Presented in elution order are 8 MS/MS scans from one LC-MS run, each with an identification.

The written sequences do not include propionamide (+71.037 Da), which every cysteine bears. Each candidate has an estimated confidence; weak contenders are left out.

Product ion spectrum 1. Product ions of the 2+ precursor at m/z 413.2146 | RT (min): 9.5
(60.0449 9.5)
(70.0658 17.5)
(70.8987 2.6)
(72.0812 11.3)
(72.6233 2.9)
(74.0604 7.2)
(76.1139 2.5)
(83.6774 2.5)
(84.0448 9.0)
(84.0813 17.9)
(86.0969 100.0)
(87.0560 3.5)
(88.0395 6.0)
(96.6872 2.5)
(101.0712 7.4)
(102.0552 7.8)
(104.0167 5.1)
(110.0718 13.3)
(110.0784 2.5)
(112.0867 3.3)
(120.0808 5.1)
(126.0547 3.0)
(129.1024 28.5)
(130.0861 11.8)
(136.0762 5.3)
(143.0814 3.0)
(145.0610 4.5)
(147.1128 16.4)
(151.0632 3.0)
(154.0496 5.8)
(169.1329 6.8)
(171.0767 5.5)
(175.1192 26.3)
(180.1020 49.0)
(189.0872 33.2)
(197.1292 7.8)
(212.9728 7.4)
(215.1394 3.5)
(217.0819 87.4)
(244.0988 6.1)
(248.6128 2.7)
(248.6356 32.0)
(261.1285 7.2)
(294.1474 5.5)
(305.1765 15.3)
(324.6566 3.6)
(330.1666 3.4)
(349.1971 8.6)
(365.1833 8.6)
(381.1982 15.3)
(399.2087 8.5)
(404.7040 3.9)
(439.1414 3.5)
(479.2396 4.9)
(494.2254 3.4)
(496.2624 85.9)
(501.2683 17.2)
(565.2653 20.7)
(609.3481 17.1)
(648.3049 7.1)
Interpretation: SELPSHR
Reliability: 0.95
Other candidates: none found
Cleavages seen: 4 of 6
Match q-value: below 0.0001
Taxon: Bos taurus
Measured neutral mass: 824.415 Da
Labelled peaks:
mz,ion
60.0449,a1
70.0658,imm P
84.0448,imm E-18
86.0969,imm L/I
102.0552,imm E
110.0718,imm H
112.0867,imm R-17
175.1192,y1
189.0872,a2
217.0819,b2
248.6356,y4^2
305.1765,y5^2
330.1666,b3
381.1982,y3-18
399.2087,y3
404.7040,precursor-17^2
479.2396,y4-17
496.2624,y4
609.3481,y5

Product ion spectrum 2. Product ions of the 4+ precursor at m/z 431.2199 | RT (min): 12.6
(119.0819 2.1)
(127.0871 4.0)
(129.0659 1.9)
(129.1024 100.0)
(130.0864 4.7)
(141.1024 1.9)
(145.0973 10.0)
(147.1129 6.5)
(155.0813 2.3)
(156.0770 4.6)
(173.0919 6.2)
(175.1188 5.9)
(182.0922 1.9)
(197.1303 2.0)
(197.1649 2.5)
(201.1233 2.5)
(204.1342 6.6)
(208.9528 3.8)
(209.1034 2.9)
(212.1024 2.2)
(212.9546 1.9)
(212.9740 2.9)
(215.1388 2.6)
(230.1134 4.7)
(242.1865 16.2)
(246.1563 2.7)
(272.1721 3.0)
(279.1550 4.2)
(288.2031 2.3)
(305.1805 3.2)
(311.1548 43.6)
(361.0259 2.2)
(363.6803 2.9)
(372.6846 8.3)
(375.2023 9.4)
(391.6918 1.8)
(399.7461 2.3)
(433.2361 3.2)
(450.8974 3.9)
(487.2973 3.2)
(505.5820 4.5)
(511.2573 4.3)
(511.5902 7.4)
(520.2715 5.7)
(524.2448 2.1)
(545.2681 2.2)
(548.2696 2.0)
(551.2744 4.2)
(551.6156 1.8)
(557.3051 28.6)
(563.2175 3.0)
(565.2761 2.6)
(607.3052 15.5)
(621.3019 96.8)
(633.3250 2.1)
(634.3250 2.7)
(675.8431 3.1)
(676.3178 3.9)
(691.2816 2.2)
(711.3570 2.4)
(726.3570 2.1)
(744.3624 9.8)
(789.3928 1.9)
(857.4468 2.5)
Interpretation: ATQAHENIIHSSGATGK
Reliability: 0.99
Other candidates: none found
Cleavages seen: 11 of 16
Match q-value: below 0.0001
Taxon: Bos taurus
Measured neutral mass: 1720.850 Da
Labelled peaks:
mz,ion
129.1024,y1-18
130.0864,y1-17
145.0973,a2
147.1129,y1
155.0813,b2-18
173.0919,b2
204.1342,y2
305.1805,y3
363.6803,y8-18^2
372.6846,y8^2
433.2361,y5
450.8974,y13^3
520.2715,y6
607.3052,y7
675.8431,y13^2
711.3570,y14^2
726.3570,y8-18
744.3624,y8
857.4468,y9

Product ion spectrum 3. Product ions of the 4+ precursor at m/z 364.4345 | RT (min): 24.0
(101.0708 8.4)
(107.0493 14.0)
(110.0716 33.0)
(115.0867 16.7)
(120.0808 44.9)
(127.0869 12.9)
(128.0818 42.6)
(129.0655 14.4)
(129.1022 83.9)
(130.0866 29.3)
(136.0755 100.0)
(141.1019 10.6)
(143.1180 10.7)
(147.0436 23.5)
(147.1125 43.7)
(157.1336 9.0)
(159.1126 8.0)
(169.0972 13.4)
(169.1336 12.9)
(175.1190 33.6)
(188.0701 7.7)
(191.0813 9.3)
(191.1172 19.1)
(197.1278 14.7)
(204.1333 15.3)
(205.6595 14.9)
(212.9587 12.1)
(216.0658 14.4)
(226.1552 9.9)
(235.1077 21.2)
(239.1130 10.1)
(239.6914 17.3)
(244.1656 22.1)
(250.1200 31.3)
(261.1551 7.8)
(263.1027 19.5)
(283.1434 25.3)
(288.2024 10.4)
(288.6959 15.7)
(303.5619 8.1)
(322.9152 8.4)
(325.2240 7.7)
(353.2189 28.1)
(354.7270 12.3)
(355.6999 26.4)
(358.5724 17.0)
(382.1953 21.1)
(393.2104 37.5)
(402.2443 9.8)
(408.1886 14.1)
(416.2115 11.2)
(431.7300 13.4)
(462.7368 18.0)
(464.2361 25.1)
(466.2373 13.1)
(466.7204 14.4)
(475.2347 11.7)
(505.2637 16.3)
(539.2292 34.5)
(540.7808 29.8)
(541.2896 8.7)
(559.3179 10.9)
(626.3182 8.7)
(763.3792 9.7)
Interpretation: NYPAFVHEHNVK
Reliability: 0.99
Other candidates: none found
Cleavages seen: 7 of 11
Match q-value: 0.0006
Taxon: Bos taurus
Measured neutral mass: 1453.709 Da
Labelled peaks:
mz,ion
110.0716,imm H
120.0808,imm F
129.1022,y1-18
130.0866,y1-17
136.0755,imm Y
147.1125,y1
250.1200,a2
382.1953,y6^2
393.2104,y10^3
431.7300,y7^2
505.2637,y8^2
540.7808,y9^2
626.3182,y5
763.3792,y6

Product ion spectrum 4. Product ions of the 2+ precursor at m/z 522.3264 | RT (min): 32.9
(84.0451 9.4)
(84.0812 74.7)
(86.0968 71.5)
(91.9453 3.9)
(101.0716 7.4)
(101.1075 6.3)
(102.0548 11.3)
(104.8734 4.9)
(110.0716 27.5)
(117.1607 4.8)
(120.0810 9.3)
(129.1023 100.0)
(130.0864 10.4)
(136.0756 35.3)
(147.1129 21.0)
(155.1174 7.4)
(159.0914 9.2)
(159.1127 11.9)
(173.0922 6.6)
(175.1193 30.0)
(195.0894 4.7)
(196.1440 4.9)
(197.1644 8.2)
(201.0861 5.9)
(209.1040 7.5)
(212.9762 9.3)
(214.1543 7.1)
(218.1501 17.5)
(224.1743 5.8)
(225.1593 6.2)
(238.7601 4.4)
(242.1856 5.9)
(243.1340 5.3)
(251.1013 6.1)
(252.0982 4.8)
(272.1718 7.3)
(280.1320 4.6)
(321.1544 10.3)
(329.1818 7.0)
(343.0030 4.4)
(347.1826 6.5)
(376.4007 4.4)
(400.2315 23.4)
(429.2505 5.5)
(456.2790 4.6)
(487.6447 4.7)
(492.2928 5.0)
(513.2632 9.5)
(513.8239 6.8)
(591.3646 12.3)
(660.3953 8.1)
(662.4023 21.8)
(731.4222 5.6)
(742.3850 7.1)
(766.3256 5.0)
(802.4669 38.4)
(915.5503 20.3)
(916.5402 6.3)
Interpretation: KLAASLLEAK
Reliability: 0.99
Other candidates: none found
Cleavages seen: 5 of 9
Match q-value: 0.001
Measured neutral mass: 1042.638 Da
Labelled peaks:
mz,ion
84.0451,imm E-18
84.0812,imm K-17
86.0968,imm L/I
101.1075,a1
102.0548,imm E
129.1023,y1-18
130.0864,y1-17
147.1129,y1
218.1501,y2
224.1743,b2-18
225.1593,b2-17
242.1856,b2
329.1818,y3-18
660.3953,y6
802.4669,y8
915.5503,y9

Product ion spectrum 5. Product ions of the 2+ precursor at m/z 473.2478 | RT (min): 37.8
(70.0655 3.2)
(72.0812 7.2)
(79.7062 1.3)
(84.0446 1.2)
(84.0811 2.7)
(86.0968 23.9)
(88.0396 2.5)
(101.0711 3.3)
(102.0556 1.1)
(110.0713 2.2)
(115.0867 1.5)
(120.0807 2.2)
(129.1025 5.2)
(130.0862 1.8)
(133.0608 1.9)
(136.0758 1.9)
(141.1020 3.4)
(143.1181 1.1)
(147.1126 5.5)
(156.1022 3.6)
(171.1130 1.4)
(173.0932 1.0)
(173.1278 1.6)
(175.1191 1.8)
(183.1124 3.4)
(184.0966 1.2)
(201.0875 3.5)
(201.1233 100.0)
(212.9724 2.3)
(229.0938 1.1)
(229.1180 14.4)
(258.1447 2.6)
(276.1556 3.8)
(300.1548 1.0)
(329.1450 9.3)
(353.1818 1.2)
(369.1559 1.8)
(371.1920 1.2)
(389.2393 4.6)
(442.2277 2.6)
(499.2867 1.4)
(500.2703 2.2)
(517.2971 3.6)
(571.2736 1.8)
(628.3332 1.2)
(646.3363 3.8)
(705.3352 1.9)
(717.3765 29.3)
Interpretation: DIAEQLEK
Reliability: 0.99
Other candidates: none found
Cleavages seen: 6 of 7
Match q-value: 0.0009
Taxon: Bos taurus
Measured neutral mass: 944.481 Da
Labelled peaks:
mz,ion
84.0446,imm E-18
84.0811,imm K-17
86.0968,imm L/I
88.0396,a1
101.0711,imm Q
102.0556,imm E
129.1025,y1-18
130.0862,y1-17
147.1126,y1
173.0932,int AE-28
201.0875,int AE
201.1233,a2
229.1180,b2
258.1447,y2-18
276.1556,y2
300.1548,b3
329.1450,int AEQ
353.1818,int EQL-18
371.1920,int EQL
389.2393,y3
442.2277,int IAEQ
499.2867,y4-18
500.2703,y4-17
517.2971,y4
628.3332,y5-18
646.3363,y5
717.3765,y6

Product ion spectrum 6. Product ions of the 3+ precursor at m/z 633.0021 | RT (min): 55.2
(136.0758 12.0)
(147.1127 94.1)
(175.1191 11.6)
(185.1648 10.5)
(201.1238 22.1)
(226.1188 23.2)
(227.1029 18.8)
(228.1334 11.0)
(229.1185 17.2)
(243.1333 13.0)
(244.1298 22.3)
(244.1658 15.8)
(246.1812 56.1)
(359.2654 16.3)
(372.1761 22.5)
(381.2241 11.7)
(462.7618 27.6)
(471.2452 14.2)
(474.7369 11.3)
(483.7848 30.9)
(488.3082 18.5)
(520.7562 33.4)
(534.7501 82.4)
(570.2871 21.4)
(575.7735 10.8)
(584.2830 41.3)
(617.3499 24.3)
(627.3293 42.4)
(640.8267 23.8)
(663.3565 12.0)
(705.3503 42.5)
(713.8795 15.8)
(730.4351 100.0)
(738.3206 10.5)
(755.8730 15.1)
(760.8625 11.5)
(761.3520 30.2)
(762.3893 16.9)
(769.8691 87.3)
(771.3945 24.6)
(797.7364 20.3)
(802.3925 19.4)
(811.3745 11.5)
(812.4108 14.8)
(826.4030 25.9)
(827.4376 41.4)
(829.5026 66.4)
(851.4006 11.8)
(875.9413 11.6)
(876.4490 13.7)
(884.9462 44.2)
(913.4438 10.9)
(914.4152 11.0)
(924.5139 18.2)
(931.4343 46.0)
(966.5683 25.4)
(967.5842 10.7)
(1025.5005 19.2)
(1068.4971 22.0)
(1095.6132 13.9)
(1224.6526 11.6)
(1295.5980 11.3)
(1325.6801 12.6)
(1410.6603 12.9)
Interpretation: KDINTTEEHVLEEIVK
Reliability: 0.99
Other candidates: none found
Cleavages seen: 14 of 15
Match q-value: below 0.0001
Taxon: Bos taurus
Measured neutral mass: 1895.984 Da
Labelled peaks:
mz,ion
147.1127,y1
201.1238,int DI-28
226.1188,b2-18
227.1029,b2-17
228.1334,int IN
229.1185,int DI
243.1333,int LE
244.1298,b2
246.1812,y2
359.2654,y3
372.1761,int LEE
471.2452,int VLEE
483.7848,y8^2
488.3082,y4
534.7501,b9^2
575.7735,b10-17^2
584.2830,b10^2
617.3499,y5
627.3293,precursor-17^3
640.8267,b11^2
663.3565,y11^2
705.3503,b12^2
713.8795,y12^2
730.4351,y6
760.8625,b13-18^2
761.3520,b13-17^2
762.3893,y13-17^2
769.8691,b13^2
802.3925,b7
826.4030,b14^2
827.4376,y14^2
829.5026,y7
875.9413,b15^2
876.4490,y15-17^2
884.9462,y15^2
914.4152,b8-17
931.4343,b8
966.5683,y8
1068.4971,b9
1095.6132,y9
1224.6526,y10
1325.6801,y11

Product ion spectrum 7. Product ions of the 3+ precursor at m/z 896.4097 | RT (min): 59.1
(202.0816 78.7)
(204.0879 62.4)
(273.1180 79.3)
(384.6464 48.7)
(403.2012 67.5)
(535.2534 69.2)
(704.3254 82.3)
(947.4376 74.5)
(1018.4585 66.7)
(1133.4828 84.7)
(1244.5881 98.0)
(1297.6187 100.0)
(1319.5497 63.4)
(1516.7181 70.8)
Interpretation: ERDPGVQVGMVEAWDADQTEANNR
Reliability: 0.90
Other candidates: none found
Cleavages seen: 5 of 23
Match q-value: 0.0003
Taxon: Bos taurus
Measured neutral mass: 2686.207 Da
Labelled peaks:
mz,ion
403.2012,y3
535.2534,b10^2
704.3254,y6
1297.6187,b12
1319.5497,y11

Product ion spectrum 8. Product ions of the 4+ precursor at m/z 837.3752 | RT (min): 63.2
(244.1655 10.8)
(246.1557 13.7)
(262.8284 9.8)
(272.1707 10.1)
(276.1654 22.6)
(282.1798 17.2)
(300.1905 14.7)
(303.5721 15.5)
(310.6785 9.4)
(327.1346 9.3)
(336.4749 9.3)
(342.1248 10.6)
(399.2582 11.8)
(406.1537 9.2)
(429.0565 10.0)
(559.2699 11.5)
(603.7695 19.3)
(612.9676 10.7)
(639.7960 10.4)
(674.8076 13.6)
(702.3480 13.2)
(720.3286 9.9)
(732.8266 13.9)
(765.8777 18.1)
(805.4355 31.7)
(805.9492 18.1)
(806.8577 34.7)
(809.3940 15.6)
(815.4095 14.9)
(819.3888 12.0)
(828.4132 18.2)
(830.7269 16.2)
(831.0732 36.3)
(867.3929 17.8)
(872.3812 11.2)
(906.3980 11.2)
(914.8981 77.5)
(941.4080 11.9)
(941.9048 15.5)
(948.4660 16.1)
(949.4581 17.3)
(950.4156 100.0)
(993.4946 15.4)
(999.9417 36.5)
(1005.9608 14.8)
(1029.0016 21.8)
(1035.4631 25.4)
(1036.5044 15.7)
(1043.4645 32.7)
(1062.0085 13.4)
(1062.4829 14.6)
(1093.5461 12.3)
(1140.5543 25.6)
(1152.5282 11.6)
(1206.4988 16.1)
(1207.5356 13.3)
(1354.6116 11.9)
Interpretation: VTVVCEPEDYAAVASEMQDSDSKDTSLETR
Reliability: 0.90
Other candidates: none found
Cleavages seen: 10 of 29
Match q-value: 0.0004
Taxon: Bos taurus
Measured neutral mass: 3345.472 Da
Labelled peaks:
mz,ion
276.1654,y2
282.1798,b3-18
300.1905,b3
399.2582,b4
702.3480,b6
732.8266,y13-17^2
806.8577,y14^2
914.8981,y16^2
941.4080,y17-18^2
941.9048,y17-17^2
950.4156,y17^2
999.9417,y18^2
1035.4631,y19^2
1043.4645,b9
1062.4829,y20-17^2
1152.5282,y21^2

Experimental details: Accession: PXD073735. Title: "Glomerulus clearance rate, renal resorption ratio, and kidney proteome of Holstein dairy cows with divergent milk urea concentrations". Sample from Bos taurus. Sample details: strain: German Holstein; material: kidney cortex and medulla; medium: total mixed ration, 15% crude protein. Cleavage enzyme: trypsin. The mass spectrometer was Q Exactive HF.